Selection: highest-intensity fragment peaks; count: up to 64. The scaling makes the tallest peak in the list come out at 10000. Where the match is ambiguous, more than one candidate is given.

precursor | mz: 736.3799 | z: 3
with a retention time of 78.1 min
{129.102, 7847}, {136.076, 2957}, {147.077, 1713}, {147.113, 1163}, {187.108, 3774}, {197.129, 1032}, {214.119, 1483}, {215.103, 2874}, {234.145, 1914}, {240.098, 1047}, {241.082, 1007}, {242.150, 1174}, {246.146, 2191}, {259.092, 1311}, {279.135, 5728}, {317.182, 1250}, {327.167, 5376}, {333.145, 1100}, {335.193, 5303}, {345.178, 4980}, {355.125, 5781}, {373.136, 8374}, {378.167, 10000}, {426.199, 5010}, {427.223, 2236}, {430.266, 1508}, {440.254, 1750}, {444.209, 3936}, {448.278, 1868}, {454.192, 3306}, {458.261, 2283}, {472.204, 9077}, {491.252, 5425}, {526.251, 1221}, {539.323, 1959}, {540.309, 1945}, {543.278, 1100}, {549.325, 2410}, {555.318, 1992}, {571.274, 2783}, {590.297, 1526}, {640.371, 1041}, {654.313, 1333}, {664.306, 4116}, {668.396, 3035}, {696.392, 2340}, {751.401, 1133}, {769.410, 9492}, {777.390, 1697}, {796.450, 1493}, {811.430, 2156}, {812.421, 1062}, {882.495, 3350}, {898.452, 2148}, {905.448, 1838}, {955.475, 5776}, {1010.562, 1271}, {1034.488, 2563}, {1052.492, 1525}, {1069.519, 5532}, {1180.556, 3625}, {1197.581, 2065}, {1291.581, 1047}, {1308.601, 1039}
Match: DVKPVTEIQQNGSDFTITSK 99%
Formula: C95H155N25O35
Monoisotopic mass: 2206.1117 Da
Bond coverage: 17 of 19
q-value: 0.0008
Source protein: Fatty acid-binding protein 10-A, liver basic (fabp10a, Q9I8L5)
Location: 34-53
Taxon: Danio rerio
Neutral mass: 2206.118 Da
Annotation:
m/z 129.10: y1-H2O
m/z 147.11: y1
m/z 187.11: a2
m/z 215.10: b2
m/z 234.15: y2
m/z 317.18: y3-H2O
m/z 335.19: y3
m/z 427.22: int PVTE
m/z 430.27: y4-H2O
m/z 440.25: b4
m/z 448.28: y4
m/z 526.25: y10-H2O++
m/z 539.32: b5
m/z 549.33: y5
m/z 640.37: b6
m/z 654.31: y12-H2O++
m/z 696.39: y6
m/z 751.40: b7-H2O
m/z 769.41: b7
m/z 811.43: y7
m/z 882.50: b8
m/z 898.45: y8
m/z 955.48: y9
m/z 1010.56: b9
m/z 1052.49: y10-NH3
m/z 1069.52: y10
m/z 1180.56: y11-NH3
m/z 1197.58: y11
m/z 1308.60: y12-NH3

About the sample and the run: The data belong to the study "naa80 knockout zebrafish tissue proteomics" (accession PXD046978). The specimen is from Danio rerio. Tissue lysis in NP-40 buffer, reduction/alkylation, protein aggregation capture on magnetic beads, trypsin/LysC digestion, C18 desalting; nanoLC 50 cm C18, 195 min gradient, Orbitrap Exploris 480 DDA Top15 HCD. Conditions of this sample: material: gut; genotype: wild type. Digested with trypsin. The measurements used Orbitrap Exploris 480 as the mass spectrometer and HCD for fragmentation.